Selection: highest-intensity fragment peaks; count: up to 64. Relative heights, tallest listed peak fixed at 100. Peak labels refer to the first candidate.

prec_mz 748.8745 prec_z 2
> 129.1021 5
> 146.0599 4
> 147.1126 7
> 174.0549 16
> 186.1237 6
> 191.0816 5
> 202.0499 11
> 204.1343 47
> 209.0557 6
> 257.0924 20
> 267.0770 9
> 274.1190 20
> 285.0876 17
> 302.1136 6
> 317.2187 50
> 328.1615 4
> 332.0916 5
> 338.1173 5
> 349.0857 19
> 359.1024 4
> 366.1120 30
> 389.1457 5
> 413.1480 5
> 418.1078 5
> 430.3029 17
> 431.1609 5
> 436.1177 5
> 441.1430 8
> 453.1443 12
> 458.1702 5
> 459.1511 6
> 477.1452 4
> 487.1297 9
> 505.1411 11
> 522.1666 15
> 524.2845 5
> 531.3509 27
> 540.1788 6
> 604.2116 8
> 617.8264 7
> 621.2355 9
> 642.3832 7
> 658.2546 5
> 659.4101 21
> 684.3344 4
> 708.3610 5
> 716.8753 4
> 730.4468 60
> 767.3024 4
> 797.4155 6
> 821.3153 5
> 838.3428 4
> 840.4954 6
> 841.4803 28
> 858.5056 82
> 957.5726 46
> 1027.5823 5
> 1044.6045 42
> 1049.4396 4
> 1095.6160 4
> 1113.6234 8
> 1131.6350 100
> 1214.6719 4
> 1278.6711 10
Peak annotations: {"y1-H2O": 129.1021, "y1": 147.1126, "y2-H2O": 186.1237, "a1": 191.0816, "y2": 204.1343, "b2-CH4SO": 302.1136, "y3": 317.2187, "internal-QAQ": 328.1615, "a2": 338.1173, "b2": 366.1120, "b3-CH4SO": 389.1457, "y4": 430.3029, "b3": 453.1443, "b4-H2O": 522.1666, "y5": 531.3509, "b4": 540.1788, "b5-H2O": 621.2355, "y6-NH3": 642.3832, "y6": 659.4101, "precursor-CH4SO^2": 716.8753, "y7": 730.4468, "b6": 767.3024, "b7-NH3": 821.3153, "b7": 838.3428, "y8-H2O": 840.4954, "y8-NH3": 841.4803, "y8": 858.5056, "y9": 957.5726, "y10-NH3": 1027.5823, "y10": 1044.6045, "b9-H2O": 1049.4396, "y11-H2O": 1113.6234, "y11": 1131.6350, "y12-CH4SO": 1214.6719, "y12": 1278.6711}
Leading candidate: W(diox)M(ox)SSVQAQTILGK, highly likely, 90%
Mods: dioxidation on W1 and oxidation on M2
Chemical formula: C64H105N17O22S
Theoretical neutral mass: 1495.7341 Da
Precursor error: +0.2 ppm
Share of listed intensity explained: 75%
Bonds covered: 12 of 12
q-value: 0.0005
Taxon: Ferrimicrobium acidiphilum
Observed mass: 1495.734 Da
Order taken from the database: none

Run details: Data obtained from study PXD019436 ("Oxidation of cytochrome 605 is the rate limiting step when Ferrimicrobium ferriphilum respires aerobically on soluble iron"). The sample was prepared from Ferrimicrobium acidiphilum DSM 19497. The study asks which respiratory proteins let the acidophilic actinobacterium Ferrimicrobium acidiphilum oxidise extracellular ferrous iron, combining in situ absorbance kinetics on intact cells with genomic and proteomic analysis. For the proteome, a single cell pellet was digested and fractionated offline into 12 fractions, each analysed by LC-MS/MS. Conditions of this sample: strain: DSM 19497; material: cells. Enzyme: trypsin. Instrument used: Orbitrap Fusion. Fragmentation used: HCD.